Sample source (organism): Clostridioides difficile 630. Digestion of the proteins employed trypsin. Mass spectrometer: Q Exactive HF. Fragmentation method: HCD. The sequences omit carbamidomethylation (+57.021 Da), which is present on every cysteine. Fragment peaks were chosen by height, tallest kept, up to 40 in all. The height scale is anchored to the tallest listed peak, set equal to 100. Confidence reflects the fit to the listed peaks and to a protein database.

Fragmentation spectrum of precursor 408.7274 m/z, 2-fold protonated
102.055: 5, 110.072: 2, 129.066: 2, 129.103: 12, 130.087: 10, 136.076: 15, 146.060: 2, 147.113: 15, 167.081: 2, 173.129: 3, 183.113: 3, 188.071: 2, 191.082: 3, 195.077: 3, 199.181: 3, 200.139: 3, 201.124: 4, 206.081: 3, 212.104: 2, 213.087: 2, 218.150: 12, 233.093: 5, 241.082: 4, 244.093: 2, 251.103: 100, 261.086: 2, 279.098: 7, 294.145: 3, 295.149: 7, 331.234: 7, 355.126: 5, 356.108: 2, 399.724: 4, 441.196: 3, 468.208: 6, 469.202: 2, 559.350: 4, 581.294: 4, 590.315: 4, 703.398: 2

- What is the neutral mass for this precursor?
  It is 815.440 Da, since (m/z − 1.00728) × 2 gives that value.

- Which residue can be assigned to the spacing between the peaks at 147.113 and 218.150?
  It works out to 71.037, which fits alanine (A) (residue mass 71.037).

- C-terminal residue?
  K, that is, lysine.

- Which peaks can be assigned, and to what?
  147.113 y1 +K; 218.150 y2 +A; 331.234 y3 +L; 559.350 y5 +DI; 129.103 y1-H2O; 130.087 y1-NH3; 200.139 y2-H2O; 201.124 y2-NH3; 241.082 b2-NH3; 355.126 b3-H2O; 356.108 b3-NH3; 468.208 b4-H2O; 469.202 b4-NH3; 581.294 b5-H2O; 399.724 prec-H2O++; 102.055 imm. E

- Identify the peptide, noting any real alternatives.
    QEDILAK, probability 0.99